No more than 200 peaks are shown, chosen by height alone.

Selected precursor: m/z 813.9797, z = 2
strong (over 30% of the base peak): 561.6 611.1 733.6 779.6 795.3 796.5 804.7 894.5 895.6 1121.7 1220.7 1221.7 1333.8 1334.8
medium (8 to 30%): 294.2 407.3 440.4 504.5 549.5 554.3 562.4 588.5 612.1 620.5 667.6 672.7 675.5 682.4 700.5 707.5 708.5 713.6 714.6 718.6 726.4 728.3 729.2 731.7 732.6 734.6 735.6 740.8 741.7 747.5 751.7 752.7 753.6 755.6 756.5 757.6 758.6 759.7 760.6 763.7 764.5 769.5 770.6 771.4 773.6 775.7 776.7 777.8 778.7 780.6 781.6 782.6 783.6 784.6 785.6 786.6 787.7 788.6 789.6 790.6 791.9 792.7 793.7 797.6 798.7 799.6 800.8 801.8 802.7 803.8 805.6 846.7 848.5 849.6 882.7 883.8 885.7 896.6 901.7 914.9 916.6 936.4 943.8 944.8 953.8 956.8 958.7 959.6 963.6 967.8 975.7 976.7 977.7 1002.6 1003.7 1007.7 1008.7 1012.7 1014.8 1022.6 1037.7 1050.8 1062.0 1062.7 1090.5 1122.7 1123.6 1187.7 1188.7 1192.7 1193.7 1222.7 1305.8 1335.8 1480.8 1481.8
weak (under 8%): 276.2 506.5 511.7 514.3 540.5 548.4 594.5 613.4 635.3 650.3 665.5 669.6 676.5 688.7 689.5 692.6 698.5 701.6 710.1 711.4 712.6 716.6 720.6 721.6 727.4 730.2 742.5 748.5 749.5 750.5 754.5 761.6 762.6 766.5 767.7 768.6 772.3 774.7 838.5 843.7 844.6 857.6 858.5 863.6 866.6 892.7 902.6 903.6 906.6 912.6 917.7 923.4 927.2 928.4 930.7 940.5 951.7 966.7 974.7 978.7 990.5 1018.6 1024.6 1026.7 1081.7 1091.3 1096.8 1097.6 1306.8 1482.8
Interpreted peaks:
| m/z | ion |
|---|---|
| 294.2 | y2 |
| 407.3 | y3 |
| 506.5 | y4 |
| 620.5 | y5 |
| 733.6 | y6 |
| 848.5 | y7 |
| 1187.7 | y10 |
| 440.4 | b4 |
| 779.6 | b7 |
| 894.5 | b8 |
| 1007.7 | b9 |
| 1121.7 | b10 |
| 561.6 | b10++ |
| 1220.7 | b11 |
| 611.1 | b11++ |
| 1333.8 | b12 |
| 1480.8 | b13 |
| 276.2 | y2-H2O |
| 990.5 | b9-NH3 |
| 804.7 | precursor-H2O++ |
| 734.6 | y6 isotope |
| 780.6 | b7 isotope |
| 849.6 | y7 isotope |
| 895.6 | b8 isotope |
| 1008.7 | b9 isotope |
| 1122.7 | b10 isotope |
| 1188.7 | y10 isotope |
| 1221.7 | b11 isotope |
| 1334.8 | b12 isotope |
| 1481.8 | b13 isotope |
Matches: {"VALRPLEDINVIFK": 0.99}
Molecular formula: C76H127N19O20
Mass error: -3.5 ppm
Matched intensity: 37%
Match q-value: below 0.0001
Neutral mass: 1625.945 Da
Residues whose order the peaks leave open: V1-R4, P5-E7

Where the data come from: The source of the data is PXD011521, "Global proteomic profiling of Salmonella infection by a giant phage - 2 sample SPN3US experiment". Peptides were generated by digestion with trypsin. Run on LTQ Orbitrap Velos. Low-resolution MS/MS; allow 0.5 m/z on fragment masses.